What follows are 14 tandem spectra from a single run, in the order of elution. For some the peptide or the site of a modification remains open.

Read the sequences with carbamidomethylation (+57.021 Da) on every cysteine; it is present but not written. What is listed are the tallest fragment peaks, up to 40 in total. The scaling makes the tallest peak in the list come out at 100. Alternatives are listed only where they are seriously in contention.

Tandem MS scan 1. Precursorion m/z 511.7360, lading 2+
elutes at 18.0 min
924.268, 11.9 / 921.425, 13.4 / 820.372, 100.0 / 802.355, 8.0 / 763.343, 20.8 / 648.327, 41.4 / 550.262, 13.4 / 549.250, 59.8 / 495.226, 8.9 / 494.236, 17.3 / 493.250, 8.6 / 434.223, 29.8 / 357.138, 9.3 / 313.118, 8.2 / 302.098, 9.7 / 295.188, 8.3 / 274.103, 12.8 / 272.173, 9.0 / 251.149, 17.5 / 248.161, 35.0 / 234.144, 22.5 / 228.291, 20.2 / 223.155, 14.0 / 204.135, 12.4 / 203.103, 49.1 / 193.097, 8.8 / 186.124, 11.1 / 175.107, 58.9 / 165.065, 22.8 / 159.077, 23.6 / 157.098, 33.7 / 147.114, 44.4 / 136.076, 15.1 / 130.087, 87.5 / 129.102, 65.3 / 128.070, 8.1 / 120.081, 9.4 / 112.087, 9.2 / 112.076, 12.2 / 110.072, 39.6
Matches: {"TTGDVDGETK": "secure, 99%"}
Modified residues: none
Precursor mass error: +1.0 ppm
Backbone bonds with an ion: 8 of 9
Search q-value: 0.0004
Measured neutral mass: 1021.457 Da
Peaks accounted for:
147.114,y1
248.161,y2
434.223,y4
549.250,y5
648.327,y6
763.343,y7
820.372,y8
921.425,y9
203.103,b2
129.102,y1-18
130.087,y1-17
802.355,y8-18
357.138,b4-18
175.107,a2
159.077,internal TG
274.103,internal TGD
302.098,internal DGE

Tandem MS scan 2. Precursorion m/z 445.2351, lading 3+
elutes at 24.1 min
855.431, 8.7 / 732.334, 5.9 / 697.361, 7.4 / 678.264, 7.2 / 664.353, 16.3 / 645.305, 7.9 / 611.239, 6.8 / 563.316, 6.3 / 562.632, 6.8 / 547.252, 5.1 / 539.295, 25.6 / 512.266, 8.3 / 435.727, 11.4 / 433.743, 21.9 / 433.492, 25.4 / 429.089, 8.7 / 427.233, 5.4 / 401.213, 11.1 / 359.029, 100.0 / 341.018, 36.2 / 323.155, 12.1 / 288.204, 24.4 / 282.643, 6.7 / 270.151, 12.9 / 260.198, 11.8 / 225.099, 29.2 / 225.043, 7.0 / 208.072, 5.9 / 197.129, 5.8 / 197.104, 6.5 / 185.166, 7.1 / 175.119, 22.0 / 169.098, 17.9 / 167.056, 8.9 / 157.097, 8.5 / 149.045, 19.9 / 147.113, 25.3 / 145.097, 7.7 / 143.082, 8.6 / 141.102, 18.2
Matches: {"AAPAPASASAPAHSK": "probable, 90%"}
Modified residues: none
Precursor mass error: +3.6 ppm
Backbone bonds with an ion: 6 of 14
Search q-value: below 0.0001
Measured neutral mass: 1332.683 Da
Peaks accounted for:
147.113,y1
539.295,y5
270.151,y5^2
697.361,y7
855.431,y9
512.266,y11^2
143.082,b2

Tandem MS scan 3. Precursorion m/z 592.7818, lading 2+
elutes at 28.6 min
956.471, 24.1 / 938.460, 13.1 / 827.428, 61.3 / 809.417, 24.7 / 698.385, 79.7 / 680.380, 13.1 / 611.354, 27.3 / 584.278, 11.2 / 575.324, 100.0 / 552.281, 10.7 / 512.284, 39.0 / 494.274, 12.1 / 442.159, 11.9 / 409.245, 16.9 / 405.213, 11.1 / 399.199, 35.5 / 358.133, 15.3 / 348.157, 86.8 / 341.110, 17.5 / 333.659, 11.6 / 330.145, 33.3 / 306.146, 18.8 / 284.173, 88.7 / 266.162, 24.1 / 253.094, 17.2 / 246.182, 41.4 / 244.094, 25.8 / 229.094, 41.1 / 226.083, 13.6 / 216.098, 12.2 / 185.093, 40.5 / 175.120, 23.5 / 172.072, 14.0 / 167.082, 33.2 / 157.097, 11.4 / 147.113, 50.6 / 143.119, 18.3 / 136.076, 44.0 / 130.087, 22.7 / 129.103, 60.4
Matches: {"GGNEESVIDHK": "secure, 99%"}
Modified residues: none
Precursor mass error: +1.8 ppm
Backbone bonds with an ion: 8 of 10
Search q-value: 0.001
Measured neutral mass: 1183.549 Da
Peaks accounted for:
147.113,y1
284.173,y2
399.199,y3
512.284,y4
611.354,y5
698.385,y6
827.428,y7
956.471,y8
229.094,b3
358.133,b4
129.103,y1-18
130.087,y1-17
266.162,y2-18
494.274,y4-18
680.380,y6-18
809.417,y7-18
405.213,y7-18^2
938.460,y8-18
341.110,b4-17
330.145,a4
172.072,internal GN
216.098,internal NE-28
226.083,internal NE-18
244.094,internal NE
253.094,internal DH

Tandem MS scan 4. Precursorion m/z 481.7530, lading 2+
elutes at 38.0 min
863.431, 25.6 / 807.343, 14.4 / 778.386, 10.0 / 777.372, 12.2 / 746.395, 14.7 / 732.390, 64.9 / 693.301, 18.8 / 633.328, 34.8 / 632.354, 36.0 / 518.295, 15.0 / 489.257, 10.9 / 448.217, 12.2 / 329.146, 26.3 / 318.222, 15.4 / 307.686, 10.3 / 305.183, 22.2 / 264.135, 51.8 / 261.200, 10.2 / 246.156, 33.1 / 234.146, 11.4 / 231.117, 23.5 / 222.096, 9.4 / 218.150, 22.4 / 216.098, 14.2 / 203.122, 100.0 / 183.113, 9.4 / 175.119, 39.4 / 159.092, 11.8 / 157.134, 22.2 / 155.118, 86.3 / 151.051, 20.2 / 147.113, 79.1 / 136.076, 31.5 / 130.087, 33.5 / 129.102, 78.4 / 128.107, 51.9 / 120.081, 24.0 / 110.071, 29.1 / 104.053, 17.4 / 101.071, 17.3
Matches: {"VMVDNVASK": "secure, 99%"}
Modified residues: none
Precursor mass error: +1.2 ppm
Backbone bonds with an ion: 7 of 8
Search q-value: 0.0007
Measured neutral mass: 961.491 Da
Peaks accounted for:
147.113,y1
234.146,y2
305.183,y3
518.295,y5
633.328,y6
732.390,y7
863.431,y8
231.117,b2
129.102,y1-18
130.087,y1-17
203.122,a2
329.146,internal VDN
104.053,immonium M

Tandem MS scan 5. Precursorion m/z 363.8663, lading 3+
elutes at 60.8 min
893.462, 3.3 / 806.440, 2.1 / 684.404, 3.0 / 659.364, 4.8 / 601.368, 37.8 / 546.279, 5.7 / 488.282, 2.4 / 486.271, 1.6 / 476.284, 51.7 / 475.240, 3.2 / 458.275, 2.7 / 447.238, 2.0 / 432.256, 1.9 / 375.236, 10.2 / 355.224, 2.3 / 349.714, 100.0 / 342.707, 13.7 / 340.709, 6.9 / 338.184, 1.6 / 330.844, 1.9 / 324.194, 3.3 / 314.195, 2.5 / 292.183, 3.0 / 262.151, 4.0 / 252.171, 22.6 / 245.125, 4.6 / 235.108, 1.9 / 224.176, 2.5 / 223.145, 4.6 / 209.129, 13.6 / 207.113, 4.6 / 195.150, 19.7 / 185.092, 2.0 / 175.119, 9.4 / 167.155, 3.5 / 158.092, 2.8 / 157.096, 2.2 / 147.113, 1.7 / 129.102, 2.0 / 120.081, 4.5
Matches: {"VPSFLAHYR": "probable, 90%"}
Modified residues: none
Precursor mass error: +0.3 ppm
Backbone bonds with an ion: 8 of 8
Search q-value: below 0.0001
Measured neutral mass: 1088.577 Da
Peaks accounted for:
175.119,y1
338.184,y2
475.240,y3
546.279,y4
659.364,y5
806.440,y6
893.462,y7
447.238,y7^2
330.844,y8^3
158.092,y1-17
120.081,immonium F

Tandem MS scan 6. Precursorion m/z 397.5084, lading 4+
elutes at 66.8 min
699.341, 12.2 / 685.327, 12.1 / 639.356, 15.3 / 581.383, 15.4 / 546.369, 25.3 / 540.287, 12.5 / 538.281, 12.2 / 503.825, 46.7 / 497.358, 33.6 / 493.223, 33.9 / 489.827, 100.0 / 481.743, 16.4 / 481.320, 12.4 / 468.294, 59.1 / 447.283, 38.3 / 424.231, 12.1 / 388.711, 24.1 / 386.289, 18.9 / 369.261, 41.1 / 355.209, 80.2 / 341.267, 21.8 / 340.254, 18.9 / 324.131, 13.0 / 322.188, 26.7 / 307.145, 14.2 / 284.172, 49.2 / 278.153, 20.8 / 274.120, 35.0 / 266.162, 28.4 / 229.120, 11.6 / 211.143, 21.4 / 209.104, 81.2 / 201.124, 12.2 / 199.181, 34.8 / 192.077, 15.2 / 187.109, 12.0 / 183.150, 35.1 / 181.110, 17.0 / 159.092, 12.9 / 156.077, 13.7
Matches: {"RVIKPLEGLLIAHK": "secure, 99%"}
Modified residues: none
Precursor mass error: +0.8 ppm
Backbone bonds with an ion: 7 of 13
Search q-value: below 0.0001
Measured neutral mass: 1586.004 Da
Peaks accounted for:
284.172,y2
355.209,y3
468.294,y4
581.383,y5
369.261,b3
497.358,b4
447.283,b8^2
503.825,b9^2
266.162,y2-18
341.267,a3
322.188,internal IAH

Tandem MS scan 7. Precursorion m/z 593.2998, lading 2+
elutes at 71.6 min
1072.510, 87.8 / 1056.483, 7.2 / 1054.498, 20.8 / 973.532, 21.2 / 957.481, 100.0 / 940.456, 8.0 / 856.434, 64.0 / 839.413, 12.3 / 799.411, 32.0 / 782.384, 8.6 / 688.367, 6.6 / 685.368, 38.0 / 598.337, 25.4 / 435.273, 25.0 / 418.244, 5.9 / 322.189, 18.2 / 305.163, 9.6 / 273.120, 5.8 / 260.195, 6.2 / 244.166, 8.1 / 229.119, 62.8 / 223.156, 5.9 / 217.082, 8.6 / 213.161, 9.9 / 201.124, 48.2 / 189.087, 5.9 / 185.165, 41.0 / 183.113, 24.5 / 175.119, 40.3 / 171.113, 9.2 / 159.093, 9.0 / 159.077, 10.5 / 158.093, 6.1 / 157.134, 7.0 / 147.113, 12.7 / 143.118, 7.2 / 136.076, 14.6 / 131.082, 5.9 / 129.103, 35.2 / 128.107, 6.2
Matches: {"IDTGNSYLFR": "secure, 99%"}
Modified residues: none
Precursor mass error: +2.1 ppm
Backbone bonds with an ion: 9 of 9
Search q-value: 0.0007
Measured neutral mass: 1184.585 Da
Peaks accounted for:
175.119,y1
322.189,y2
435.273,y3
598.337,y4
685.368,y5
799.411,y6
856.434,y7
957.481,y8
1072.510,y9
229.119,b2
158.093,y1-17
305.163,y2-17
418.244,y3-17
782.384,y6-17
839.413,y7-17
940.456,y8-17
1054.498,y9-18
201.124,a2
131.082,internal TG-28
159.077,internal TG
189.087,internal DT-28
217.082,internal DT
273.120,internal TGN
136.076,immonium Y

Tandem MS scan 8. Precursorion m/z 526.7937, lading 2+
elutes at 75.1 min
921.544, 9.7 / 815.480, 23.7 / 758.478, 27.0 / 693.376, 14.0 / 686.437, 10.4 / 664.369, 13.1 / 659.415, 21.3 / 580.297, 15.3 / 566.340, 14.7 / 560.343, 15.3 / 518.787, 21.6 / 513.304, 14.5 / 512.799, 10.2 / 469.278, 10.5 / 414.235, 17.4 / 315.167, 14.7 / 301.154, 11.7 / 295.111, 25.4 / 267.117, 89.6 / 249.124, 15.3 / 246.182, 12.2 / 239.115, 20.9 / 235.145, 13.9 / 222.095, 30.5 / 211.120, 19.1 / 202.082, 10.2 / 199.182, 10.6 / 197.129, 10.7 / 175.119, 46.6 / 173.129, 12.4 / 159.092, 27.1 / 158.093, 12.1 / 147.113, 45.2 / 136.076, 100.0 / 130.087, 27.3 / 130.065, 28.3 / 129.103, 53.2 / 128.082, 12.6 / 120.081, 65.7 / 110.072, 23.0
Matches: {"MYVVSNLVK": "secure, 99%"}
Modified residues: none
Precursor mass error: -0.7 ppm
Backbone bonds with an ion: 6 of 8
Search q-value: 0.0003
Measured neutral mass: 1051.573 Da
Peaks accounted for:
147.113,y1
246.182,y2
560.343,y5
659.415,y6
758.478,y7
921.544,y8
295.111,b2
129.103,y1-18
130.087,y1-17
267.117,a2
301.154,internal VSN
315.167,internal SNL
414.235,internal VSNL
136.076,immonium Y

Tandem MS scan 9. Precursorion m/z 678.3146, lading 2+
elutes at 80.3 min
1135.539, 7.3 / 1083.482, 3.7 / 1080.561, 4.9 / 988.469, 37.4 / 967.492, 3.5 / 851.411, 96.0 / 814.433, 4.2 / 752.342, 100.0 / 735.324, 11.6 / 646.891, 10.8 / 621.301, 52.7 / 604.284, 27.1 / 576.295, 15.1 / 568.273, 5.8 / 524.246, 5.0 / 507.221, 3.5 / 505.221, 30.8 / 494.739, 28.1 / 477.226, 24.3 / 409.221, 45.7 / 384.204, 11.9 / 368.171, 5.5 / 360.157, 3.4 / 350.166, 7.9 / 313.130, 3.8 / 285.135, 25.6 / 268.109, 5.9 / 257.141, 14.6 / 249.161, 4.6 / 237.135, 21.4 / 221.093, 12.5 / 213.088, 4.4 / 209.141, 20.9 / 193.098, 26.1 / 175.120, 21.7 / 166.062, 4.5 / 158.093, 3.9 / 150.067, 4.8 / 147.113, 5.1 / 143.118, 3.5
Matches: {"GYFHVMPDFSR": "secure, 99%"}
Modified residues: none
Precursor mass error: +1.3 ppm
Backbone bonds with an ion: 8 of 10
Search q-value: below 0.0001
Measured neutral mass: 1354.615 Da
Peaks accounted for:
175.120,y1
409.221,y3
524.246,y4
621.301,y5
752.342,y6
851.411,y7
988.469,y8
494.739,y8^2
1135.539,y9
568.273,y9^2
221.093,b2
505.221,b4
604.284,b5
735.324,b6
368.171,b6^2
158.093,y1-17
507.221,y4-17
193.098,a2
477.226,a4
576.295,a5
209.141,internal HV-28
213.088,internal PD
237.135,internal HV
257.141,internal FH-28
285.135,internal FH
360.157,internal PDF
384.204,internal FHV

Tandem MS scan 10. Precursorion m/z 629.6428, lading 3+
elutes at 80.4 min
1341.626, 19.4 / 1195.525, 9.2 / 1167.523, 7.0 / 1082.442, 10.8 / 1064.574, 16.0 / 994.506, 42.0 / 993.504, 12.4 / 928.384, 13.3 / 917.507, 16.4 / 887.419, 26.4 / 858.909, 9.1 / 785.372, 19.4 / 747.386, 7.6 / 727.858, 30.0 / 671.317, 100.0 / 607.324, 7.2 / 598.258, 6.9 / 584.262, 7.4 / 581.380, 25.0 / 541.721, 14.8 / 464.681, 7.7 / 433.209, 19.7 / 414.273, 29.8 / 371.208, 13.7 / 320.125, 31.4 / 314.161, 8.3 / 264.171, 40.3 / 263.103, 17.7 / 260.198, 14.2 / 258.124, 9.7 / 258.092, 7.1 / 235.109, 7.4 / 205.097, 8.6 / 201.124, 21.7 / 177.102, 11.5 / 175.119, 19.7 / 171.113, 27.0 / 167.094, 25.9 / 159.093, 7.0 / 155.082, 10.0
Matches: {"LGFDIPCRPCPCPGIK": "probable, 90%"}
Modified residues: only the fixed ones
Precursor mass error: +3.4 ppm
Backbone bonds with an ion: 7 of 15
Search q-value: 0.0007
Measured neutral mass: 1885.907 Da
Peaks accounted for:
260.198,y2
414.273,y4
1341.626,y11
671.317,y11^2
727.858,y12^2
785.372,y13^2
858.909,y14^2
887.419,y15^2
171.113,b2
433.209,b4
320.125,internal GFD

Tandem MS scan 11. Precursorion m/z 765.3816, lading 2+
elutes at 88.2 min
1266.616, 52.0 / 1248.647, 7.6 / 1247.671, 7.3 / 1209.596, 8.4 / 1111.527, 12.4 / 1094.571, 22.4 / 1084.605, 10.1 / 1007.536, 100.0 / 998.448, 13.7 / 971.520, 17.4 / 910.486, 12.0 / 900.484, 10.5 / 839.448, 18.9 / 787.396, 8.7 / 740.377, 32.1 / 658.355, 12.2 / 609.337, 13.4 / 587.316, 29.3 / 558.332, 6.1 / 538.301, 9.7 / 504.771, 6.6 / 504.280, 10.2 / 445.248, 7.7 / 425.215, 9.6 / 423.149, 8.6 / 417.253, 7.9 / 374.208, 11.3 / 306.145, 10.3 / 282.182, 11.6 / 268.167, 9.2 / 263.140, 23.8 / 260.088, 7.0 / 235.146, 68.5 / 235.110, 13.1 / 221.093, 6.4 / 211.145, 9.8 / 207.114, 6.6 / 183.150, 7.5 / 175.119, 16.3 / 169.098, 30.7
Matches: {"YAALLDETDSYIR": "probable, 90%"}
Modified residues: none
Precursor mass error: +5.0 ppm
Backbone bonds with an ion: 6 of 12
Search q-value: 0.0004
Measured neutral mass: 1528.749 Da
Peaks accounted for:
175.119,y1
538.301,y4
998.448,y8
1111.527,y9
235.110,b2
306.145,b3
207.114,a2
Likely co-fragmented peptide: APLYLALEAPQSQK [z=2] - b2 169.098, b3 282.182, b4 445.248, b5 558.332, y5 587.316, y6 658.355, y7 787.396, y8 900.484, y9 971.520, y10 1084.605, y11 1247.671

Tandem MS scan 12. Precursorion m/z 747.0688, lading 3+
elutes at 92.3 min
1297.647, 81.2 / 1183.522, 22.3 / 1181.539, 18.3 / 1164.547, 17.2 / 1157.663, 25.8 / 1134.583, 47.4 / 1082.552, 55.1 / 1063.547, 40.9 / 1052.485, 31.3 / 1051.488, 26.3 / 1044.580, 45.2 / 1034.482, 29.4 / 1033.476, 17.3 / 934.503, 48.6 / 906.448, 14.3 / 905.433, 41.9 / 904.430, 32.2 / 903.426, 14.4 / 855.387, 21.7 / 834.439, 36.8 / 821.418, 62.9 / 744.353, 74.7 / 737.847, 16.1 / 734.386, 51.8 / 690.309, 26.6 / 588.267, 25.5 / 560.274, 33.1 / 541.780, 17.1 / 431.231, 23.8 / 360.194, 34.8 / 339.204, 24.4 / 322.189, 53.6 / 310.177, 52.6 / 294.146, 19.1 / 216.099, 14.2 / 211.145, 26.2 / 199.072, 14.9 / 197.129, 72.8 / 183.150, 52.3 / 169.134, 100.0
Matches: {"APTPPTPTAPIIPIQPQNEEK": "uncertain, 60%"}
Measured neutral mass: 2238.185 Da
Peaks accounted for:
744.353,y6
1082.552,y9
541.780,y9^2
834.439,b9
1044.580,b11
1157.663,b12
855.387,y7-17

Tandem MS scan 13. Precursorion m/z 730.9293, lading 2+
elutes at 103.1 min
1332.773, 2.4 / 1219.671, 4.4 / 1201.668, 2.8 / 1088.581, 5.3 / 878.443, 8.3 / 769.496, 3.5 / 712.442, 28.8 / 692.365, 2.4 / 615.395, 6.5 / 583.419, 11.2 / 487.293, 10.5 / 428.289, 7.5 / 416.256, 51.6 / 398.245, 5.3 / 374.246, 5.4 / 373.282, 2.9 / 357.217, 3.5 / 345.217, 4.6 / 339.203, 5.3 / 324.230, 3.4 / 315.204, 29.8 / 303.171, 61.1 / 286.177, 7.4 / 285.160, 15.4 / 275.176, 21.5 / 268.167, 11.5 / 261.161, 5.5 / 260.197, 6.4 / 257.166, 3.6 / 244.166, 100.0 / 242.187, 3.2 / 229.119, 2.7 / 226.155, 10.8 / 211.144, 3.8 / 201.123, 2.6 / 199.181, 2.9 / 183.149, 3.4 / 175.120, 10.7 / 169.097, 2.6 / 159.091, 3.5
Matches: {"KLDTAYWPLLLK": "probable, 90%"}
Modified residues: none
Precursor mass error: +0.1 ppm
Backbone bonds with an ion: 7 of 11
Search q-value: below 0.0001
Measured neutral mass: 1459.844 Da
Peaks accounted for:
260.197,y2
373.282,y3
583.419,y5
769.496,y6
1219.671,y10
1332.773,y11
242.187,b2
357.217,b3
692.365,b6
878.443,b7
1088.581,b9
1201.668,b10
339.203,b3-18
159.091,immonium W

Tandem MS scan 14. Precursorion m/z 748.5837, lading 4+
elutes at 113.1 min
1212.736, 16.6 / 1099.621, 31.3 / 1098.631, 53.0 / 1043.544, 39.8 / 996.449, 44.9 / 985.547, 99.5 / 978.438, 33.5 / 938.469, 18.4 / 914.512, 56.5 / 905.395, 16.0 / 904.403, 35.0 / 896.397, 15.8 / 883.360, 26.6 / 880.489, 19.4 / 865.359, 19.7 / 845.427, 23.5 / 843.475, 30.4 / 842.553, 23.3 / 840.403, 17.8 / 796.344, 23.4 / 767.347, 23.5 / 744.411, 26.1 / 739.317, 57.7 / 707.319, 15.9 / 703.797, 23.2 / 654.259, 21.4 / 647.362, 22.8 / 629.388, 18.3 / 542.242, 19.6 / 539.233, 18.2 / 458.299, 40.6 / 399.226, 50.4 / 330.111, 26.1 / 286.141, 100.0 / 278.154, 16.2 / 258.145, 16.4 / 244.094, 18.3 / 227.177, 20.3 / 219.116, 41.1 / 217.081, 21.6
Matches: {"ESMLDTHSLWSNLANEMQHLDNM[Oxidation]MK": "favoured, 80%", "ESMLDTHSLWSNLANEMQHLDNMM[Oxidation]K": "outside chance, 10%"}
The fragments leave the site open.
Measured neutral mass: 2990.306 Da
Peaks accounted for for the first candidate:
278.154,y2
539.233,y4
654.259,y5
767.347,y6
904.403,y7
703.797,y11^2
739.317,y12^2
896.397,y15^2
217.081,b2
905.395,b23^3
840.403,y7-64
707.319,y12-64^2
330.111,b3-18
883.360,b8-18
996.449,b9-18

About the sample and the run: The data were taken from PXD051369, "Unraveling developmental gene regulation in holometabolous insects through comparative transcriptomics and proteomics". The sample was prepared from Bombyx mori. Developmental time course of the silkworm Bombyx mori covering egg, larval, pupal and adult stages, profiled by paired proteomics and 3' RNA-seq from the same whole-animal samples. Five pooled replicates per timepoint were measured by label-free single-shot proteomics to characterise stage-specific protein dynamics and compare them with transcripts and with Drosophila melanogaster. The sample: material: whole animal; time: pupa, day 3 post-pupation; stage: pupa. Digestion was done with trypsin. MS2 spectra: HCD, acquired on Orbitrap Exploris 480.